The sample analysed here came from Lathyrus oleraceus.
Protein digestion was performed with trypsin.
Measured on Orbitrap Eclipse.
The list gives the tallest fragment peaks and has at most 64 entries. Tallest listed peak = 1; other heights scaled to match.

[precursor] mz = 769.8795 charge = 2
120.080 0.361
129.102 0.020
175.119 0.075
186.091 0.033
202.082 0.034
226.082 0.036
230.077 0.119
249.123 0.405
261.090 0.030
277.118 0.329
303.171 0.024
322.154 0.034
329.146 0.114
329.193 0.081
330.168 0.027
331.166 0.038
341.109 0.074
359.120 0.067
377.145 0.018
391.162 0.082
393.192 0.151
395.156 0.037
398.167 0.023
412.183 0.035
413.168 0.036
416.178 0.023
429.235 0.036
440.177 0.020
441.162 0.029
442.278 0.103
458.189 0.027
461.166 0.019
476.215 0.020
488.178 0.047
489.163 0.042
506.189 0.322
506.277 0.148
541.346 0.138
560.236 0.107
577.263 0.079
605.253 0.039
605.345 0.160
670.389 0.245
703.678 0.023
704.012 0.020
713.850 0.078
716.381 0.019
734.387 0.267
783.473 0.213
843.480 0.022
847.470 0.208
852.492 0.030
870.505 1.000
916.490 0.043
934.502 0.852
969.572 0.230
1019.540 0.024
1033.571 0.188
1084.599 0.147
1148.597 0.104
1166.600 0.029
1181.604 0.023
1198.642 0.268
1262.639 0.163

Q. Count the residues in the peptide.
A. Number of residues: 13.

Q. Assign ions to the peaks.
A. y1 +R 175.119; y2 +M(+15.99) 322.154; y3 +A 393.192; y4 +I 506.277; y5 +V 605.345; y6 +E 734.387; y7 +L 847.470; y8 +S 934.502; y9 +V 1033.571; y10 +D 1148.597; y11 +N 1262.639; b2 +FE 277.118; b3 +N 391.162; b4 +D 506.189; b5 +V 605.253; y3-CH4SO 329.193; y4-CH4SO 442.278; y5-CH4SO 541.346; y6-CH4SO 670.389; y6-H2O 716.381; y7-CH4SO 783.473; y8-CH4SO 870.505; y8-H2O 916.490; y9-CH4SO 969.572; y10-CH4SO 1084.599; y11-CH4SO 1198.642; b4-H2O 488.178; b4-NH3 489.163; a2 249.123; a5 577.263; int(ND-CO) 202.082; int(ND) 230.077; int(NDV) 329.146; int(SLE) 330.168; int(END-H2O) 341.109; int(END) 359.120; int(NDVS) 416.178; int(VSLE) 429.235; int(ENDV) 458.189; F immonium 120.080

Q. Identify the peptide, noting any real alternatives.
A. FENDVSLEVIAM(+15.99)R
Assignment confidence: 0.99
Lower-ranked matches: nothing close